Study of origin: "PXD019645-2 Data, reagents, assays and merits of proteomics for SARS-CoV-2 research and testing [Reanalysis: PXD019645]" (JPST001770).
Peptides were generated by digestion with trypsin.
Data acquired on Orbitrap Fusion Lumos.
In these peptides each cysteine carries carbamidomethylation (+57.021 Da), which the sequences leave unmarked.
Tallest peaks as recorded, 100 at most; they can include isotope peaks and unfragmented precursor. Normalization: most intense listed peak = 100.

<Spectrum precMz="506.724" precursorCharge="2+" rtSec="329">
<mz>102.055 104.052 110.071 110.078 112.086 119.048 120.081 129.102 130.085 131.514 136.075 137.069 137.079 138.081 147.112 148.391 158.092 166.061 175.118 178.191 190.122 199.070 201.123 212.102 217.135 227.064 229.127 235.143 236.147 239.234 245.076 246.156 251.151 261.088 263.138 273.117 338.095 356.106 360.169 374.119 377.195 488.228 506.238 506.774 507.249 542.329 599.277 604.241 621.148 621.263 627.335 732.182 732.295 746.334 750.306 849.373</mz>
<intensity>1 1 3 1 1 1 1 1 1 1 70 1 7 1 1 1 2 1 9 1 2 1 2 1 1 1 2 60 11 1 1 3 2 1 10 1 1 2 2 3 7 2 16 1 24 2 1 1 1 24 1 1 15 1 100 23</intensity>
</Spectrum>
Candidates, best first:
1. YVEDEMAR [very high, 99%]
Modifications: none | Molecular formula: C42H65N11O16S | Matched intensity: 84% | Residues whose order the peaks leave open: D4-E5
Fragment assignments:
y1	175.118
y2	246.156
y3	377.195
y5	621.263
y6	750.306
y7	849.373
b2	263.138
y1-17	158.092
y2-17	229.127
y3-17	360.169
y4-18	488.228
y5-17	604.241
y6-18	732.295
a2	235.143
internal ED-18	227.064
internal ED	245.076
internal EM	261.088
internal EDE-18	356.106
internal EDE	374.119
immonium E	102.055
immonium M	104.052
immonium R-17	112.086
immonium Y	136.075
immonium Y M+1	137.079
immonium Y M+2	138.081
a2 M+1	236.147